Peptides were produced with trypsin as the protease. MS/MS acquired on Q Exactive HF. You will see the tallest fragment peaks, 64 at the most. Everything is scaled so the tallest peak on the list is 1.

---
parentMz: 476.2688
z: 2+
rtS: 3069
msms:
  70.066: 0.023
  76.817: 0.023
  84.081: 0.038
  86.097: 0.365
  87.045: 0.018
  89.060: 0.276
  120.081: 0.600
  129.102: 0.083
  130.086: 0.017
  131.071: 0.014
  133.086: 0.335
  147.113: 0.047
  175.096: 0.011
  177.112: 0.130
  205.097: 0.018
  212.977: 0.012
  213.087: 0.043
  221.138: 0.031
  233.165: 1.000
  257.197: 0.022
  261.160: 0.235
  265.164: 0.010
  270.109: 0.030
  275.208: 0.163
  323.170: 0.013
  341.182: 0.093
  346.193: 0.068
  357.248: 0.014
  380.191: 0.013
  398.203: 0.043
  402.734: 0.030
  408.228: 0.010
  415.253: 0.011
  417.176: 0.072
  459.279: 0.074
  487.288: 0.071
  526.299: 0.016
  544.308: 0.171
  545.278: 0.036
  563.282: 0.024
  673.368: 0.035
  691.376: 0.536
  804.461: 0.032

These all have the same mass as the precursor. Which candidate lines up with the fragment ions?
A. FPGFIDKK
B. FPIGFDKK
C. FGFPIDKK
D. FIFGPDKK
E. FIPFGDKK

D, sequence FIFGPDKK. How many b and y ions match? 4 for A, 4 for B, 5 for C, 10 for D and 7 for E.

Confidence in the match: high
Explained peaks: P immonium (70.066) | K-NH3 immonium (84.081) | L/I immonium (86.097) | F immonium (120.081) | y1-H2O (129.102) | y1-NH3 (130.086) | y1 (147.113) | int FG (205.097) | int PD (213.087) | a2 (233.165) | y2-H2O (257.197) | b2 (261.160) | int GPD (270.109) | y2 (275.208) | int PDK (341.182) | y6²⁺ (346.193) | int GPDK (398.203) | y7²⁺ (402.734) | b3 (408.228) | int FGPD (417.176) | y4 (487.288) | y5-H2O (526.299) | y5 (544.308) | y6-H2O (673.368) | y6 (691.376) | y7 (804.461)